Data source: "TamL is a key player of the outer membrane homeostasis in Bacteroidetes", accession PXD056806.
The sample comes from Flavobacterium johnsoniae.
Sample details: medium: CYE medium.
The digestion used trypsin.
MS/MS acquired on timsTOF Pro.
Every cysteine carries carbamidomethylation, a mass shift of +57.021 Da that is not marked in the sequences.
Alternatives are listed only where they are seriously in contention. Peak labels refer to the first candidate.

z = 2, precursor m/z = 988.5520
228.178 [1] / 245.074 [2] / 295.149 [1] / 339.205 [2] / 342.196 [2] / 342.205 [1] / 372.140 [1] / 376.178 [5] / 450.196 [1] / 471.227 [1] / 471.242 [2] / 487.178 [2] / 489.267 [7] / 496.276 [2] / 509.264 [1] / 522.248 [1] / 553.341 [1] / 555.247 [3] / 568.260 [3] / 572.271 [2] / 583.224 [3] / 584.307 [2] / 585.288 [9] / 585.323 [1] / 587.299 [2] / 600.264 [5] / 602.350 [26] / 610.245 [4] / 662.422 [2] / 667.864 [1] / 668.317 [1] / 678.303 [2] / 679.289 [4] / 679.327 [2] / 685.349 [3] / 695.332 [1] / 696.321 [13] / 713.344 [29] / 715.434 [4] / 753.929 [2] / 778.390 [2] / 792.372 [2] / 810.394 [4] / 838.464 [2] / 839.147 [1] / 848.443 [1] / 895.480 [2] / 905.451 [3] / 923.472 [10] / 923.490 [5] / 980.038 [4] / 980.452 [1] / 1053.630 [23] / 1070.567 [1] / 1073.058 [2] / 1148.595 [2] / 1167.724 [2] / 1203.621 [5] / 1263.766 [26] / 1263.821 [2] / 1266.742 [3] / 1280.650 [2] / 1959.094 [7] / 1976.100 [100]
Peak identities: 376.178 y4, 489.267 y5, 602.350 y6, 715.434 y7, 1053.630 y10, 1263.766 y12, 342.205 b3, 471.242 b4, 585.288 b5, 713.344 b6, 810.394 b7, 923.490 b8, 1148.595 b10, 585.323 y6-NH3, 568.260 b5-NH3, 695.332 b6-H2O, 696.321 b6-NH3, 685.349 a6, 980.038 parent-NH3²⁺, 1976.100 parent, 245.074 internal DE, 339.205 internal QPL, 487.178 internal DENQ, 662.422 internal PLPQLI
Top candidate: LLDENQPLPQLIIIDGGK [0.99]
PTMs: none
Formula: C89H150N22O28
Monoisotopic mass: 1975.0990 Da
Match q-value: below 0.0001
From protein: UvrABC system protein C (uvrC, A5FM03)
Observed mass: 1975.089 Da
Residues the ladder does not order: L1-D3, P9-Q10, D15-K18